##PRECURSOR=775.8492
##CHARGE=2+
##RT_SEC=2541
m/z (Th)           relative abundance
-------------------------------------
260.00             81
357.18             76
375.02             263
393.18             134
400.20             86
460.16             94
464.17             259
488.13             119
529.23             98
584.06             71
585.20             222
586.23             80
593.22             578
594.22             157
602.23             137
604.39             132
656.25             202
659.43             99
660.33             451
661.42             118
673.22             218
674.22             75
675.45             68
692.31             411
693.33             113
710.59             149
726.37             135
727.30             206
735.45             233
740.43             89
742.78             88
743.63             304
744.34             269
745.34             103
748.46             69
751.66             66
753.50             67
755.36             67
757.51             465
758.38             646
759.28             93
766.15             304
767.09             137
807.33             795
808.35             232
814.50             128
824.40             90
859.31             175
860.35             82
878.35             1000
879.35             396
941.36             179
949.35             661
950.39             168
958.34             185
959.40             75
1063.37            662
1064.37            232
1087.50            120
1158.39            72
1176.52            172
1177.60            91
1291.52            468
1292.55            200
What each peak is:
393.18: y3
464.17: y4
593.22: y5
692.31: y6
807.33: y7
878.35: y8
949.35: y9
1063.37: y10
1176.52: y11
1291.52: y12
260.00: b2
375.02: b3
488.13: b4
602.23: b5
673.22: b6
744.34: b7
859.31: b8
958.34: b9
1087.50: b10
1158.39: b11
357.18: b3-H2O
584.06: b5-H2O
585.20: b5-NH3
656.25: b6-NH3
727.30: b7-NH3
941.36: b9-NH3
460.16: a4
586.23: b5-NH3 M+1
594.22: y5 M+1
693.33: y6 M+1
745.34: b7 M+1
808.35: y7 M+1
879.35: y8 M+1
950.39: y9 M+1
959.40: b9 M+1
1064.37: y10 M+1
1177.60: y11 M+1
1292.55: y12 M+1
Proposed peptide: MQDLNAADVEAAM[Oxidation]R
Posterior probability: 0.99
Modified residues: oxidation on M13
Theoretical neutral mass: 1549.6865 Da
Share of listed intensity explained: 69%
Bonds covered: 10 of 13
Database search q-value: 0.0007
Precursor neutral mass: 1549.684 Da

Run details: Proteolytic enzyme: trypsin. How were the spectra acquired? On LTQ Orbitrap Velos, using CID. Fragment masses are of low resolution, good to about 0.5 m/z.